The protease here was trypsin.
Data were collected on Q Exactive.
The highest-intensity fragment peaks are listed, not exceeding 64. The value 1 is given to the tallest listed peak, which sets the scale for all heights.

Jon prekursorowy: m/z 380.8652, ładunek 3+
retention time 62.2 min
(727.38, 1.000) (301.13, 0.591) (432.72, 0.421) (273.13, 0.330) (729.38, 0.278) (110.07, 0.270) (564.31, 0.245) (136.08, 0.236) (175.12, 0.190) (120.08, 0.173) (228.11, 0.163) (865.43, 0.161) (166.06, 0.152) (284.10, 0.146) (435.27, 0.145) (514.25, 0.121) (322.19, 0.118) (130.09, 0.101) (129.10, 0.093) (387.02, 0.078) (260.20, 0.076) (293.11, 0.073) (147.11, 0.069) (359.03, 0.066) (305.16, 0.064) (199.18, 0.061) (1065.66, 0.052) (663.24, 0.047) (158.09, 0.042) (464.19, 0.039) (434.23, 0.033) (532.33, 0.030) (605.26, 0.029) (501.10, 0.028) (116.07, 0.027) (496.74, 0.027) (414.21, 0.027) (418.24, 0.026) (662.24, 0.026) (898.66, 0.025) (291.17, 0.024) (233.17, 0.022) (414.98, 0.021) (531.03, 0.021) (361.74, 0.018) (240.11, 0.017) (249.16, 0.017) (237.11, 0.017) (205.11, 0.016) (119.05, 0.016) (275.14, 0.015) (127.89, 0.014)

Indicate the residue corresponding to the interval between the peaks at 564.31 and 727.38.
gap=163.07; residue=tyrosine (Y); residue mass=163.06

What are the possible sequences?
- IYHYEIFR, probability 99%

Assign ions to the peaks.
[(175.12, "y1"), (322.19, "y2"), (435.27, "y3"), (564.31, "y4"), (727.38, "y5"), (432.72, "y6++"), (514.25, "y7++"), (414.21, "b3"), (158.09, "y1-NH3"), (305.16, "y2-NH3"), (418.24, "y3-NH3"), (249.16, "a2"), (273.13, "internal-YH-CO"), (293.11, "internal-YE"), (301.13, "internal-YH"), (464.19, "internal-YHY"), (120.08, "imm. F"), (136.08, "imm. Y")]

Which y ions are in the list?
y1, y2, y3, y4, y5, y6 and y7.

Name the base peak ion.
Identity of m/z 727.38: y5 - the last 5 residues (YEIFR), charge 1+.

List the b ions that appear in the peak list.
b3.

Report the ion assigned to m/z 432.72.
The ion at m/z 432.72 is y6++, corresponding to the last 6 residues (HYEIFR), charge 2+.